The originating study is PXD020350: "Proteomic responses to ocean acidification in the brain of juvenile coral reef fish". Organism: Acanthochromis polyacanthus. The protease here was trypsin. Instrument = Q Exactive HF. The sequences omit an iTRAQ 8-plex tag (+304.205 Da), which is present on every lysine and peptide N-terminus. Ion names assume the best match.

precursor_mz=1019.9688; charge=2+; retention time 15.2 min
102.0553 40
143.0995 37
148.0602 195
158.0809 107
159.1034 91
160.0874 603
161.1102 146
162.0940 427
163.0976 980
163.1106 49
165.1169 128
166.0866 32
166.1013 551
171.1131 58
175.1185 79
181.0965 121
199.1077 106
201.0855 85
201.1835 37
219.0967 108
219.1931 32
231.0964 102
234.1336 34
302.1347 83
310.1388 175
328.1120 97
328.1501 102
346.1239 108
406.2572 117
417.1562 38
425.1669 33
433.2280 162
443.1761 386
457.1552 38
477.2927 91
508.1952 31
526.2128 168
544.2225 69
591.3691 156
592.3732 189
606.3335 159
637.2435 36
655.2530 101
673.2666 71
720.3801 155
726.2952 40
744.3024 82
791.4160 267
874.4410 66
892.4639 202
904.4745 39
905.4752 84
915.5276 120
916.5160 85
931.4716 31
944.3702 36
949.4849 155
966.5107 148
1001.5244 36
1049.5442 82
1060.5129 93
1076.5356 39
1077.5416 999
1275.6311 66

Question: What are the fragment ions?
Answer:
1077.5416: b8
443.1761: int. PTED
791.4160: b5
892.4639: b6
148.0602: y1
310.1388: int. PTE-H2O
606.3335: b3
720.3801: b4
949.4849: b7
406.2572: b1
219.0967: y2
346.1239: int. TED
328.1501: int. PTE
328.1120: int. TED-H2O
1060.5129: b8-NH3
477.2927: b2
201.0855: y2-H2O
302.1347: int. TEA
1049.5442: a8
673.2666: int. PTEDTE
544.2225: int. PTEDT
1275.6311: b10
102.0553: imm(E)
417.1562: int. DTEA
931.4716: b7-H2O

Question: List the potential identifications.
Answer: TAENATGQPTEDTEAAE (99%)

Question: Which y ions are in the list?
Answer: y1 and y2.

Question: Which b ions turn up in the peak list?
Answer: b1, b2, b3, b4, b5, b6, b7, b8 and b10.

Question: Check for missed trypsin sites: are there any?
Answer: None present.